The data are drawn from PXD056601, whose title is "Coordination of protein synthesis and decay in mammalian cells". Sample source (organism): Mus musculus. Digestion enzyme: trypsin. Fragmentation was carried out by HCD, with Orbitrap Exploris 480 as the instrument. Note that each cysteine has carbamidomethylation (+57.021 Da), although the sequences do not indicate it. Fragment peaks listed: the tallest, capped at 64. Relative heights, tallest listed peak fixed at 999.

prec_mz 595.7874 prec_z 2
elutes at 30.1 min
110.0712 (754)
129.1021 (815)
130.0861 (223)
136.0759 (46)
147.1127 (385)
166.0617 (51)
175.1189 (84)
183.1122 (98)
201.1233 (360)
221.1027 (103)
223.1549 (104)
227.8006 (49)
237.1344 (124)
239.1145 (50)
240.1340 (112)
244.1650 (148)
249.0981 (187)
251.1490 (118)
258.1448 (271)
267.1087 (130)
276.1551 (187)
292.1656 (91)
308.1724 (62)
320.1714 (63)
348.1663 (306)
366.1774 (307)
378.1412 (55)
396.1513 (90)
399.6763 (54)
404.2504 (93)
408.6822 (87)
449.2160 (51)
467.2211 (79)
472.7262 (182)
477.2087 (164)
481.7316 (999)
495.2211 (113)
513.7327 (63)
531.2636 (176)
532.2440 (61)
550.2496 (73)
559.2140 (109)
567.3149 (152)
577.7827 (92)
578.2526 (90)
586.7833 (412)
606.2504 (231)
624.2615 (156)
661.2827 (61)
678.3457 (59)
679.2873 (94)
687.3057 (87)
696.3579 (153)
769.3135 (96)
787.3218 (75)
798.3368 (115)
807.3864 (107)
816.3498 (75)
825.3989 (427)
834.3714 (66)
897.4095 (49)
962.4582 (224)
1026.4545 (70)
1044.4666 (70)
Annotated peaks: 481.7316 -> y(7)²⁺; 129.1021 -> y(1)-H2O; 110.0712 -> Imm-H; 825.3989 -> y(6); 586.7833 -> p-H2O²⁺; 147.1127 -> y(1); 201.1233 -> a(2); 366.1774 -> b(3); 348.1663 -> b(3)-H2O; 258.1448 -> y(2)-H2O; 606.2504 -> b(5)-H2O; 962.4582 -> y(7); 130.0861 -> y(1)-NH3; 249.0981 -> internal-HE-H2O; 276.1551 -> y(2); 472.7262 -> y(7)-H2O²⁺; 531.2636 -> y(8)²⁺; 477.2087 -> b(4)-H2O; 624.2615 -> b(5); 696.3579 -> y(5); 567.3149 -> y(4); 267.1087 -> internal-HE; 237.1344 -> internal-VH; 495.2211 -> b(4); 559.2140 -> internal-HEEY; 807.3864 -> y(6)-H2O; 769.3135 -> b(6)-H2O; 404.2504 -> y(3); 292.1656 -> internal-YK; 396.1513 -> internal-HEE; 787.3218 -> b(6); 550.2496 -> internal-EEYK; 1044.4666 -> b(8); 1026.4545 -> b(8)-H2O; 513.7327 -> b(8)-H2O²⁺; 678.3457 -> y(5)-H2O; 378.1412 -> internal-HEE-H2O; 239.1145 -> internal-HE-CO; 897.4095 -> b(7)-H2O; 136.0759 -> Imm-Y
Proposed sequence: EVHEEYKEK 0.99
Mods: none; Formula: C52H79N13O19; Precursor error: -1.1 ppm; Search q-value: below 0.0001; Taxon: Mus musculus; Residues whose order the peaks leave open: none